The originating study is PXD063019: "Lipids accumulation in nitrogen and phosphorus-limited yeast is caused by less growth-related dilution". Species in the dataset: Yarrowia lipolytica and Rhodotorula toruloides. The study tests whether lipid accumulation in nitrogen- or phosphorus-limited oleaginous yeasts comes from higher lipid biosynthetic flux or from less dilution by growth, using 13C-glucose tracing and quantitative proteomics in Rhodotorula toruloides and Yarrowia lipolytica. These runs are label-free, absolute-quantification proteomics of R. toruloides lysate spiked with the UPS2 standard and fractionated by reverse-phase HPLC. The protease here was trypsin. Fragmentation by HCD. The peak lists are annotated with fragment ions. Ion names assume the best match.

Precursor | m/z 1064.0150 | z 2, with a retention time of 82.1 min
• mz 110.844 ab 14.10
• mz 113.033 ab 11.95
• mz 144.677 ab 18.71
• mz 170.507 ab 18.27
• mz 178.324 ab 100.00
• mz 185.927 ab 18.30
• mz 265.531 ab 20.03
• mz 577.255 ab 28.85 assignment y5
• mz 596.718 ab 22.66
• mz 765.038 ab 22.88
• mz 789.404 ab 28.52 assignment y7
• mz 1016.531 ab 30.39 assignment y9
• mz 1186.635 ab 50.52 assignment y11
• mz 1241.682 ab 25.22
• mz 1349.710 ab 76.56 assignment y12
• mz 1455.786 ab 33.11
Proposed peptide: TFEEGDVYGLNIIVTDGER
How sure: strong
Mods: none
Chemical formula: C93H143N23O34
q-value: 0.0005
Specificity: one end was not made by the enzyme
Order taken from the database: T1-V7, G9-L10, N11-I12, I13-V14, T15-R19